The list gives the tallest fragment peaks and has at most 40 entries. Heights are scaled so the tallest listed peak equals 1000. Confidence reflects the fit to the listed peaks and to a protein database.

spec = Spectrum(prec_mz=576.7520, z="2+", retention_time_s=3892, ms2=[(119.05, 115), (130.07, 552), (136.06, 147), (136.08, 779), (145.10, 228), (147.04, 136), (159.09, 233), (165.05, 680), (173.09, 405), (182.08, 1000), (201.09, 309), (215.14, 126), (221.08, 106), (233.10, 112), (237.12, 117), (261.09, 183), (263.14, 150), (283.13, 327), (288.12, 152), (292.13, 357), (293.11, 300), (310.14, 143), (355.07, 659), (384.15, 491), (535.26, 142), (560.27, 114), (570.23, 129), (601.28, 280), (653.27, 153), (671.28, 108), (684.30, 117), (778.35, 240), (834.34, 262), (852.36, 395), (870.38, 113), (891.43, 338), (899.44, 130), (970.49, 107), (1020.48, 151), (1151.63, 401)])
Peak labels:
mz,ion
182.08,y1 +Y
283.13,y2 +T
852.36,y7
173.09,b2 +TA
684.30,b7
870.38,b8 +W
834.34,y7-H2O
145.10,a2
384.15,int PNGD
570.23,int PNGDW
671.28,int PNGDWT
136.08,immonium Y
159.09,immonium W
Peptide: TAQPNGDWTY
Estimated probability: 99%
Not ruled out: none
Calculated mass: 1151.4884 Da | Explained intensity: 42% | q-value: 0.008 | Source protein: HLA class II histocompatibility antigen, DM beta chain (HLA-DMB, P28068) | Residues: 165-174 | Observed mass: 1151.489 Da | Stretches of unproven order: T1-A2, P4-D7

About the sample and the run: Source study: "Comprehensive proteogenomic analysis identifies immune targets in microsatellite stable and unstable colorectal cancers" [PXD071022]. The sample was prepared from Homo sapiens. Sample details: material: primary tumor tissue (sigmoid colon); clinical group: colon adenocarcinoma; extract: HLA class I peptides (W6/32 immunoprecipitation). The experiment did not involve protease digestion of the sample. Note that the instrument was Orbitrap Ascend.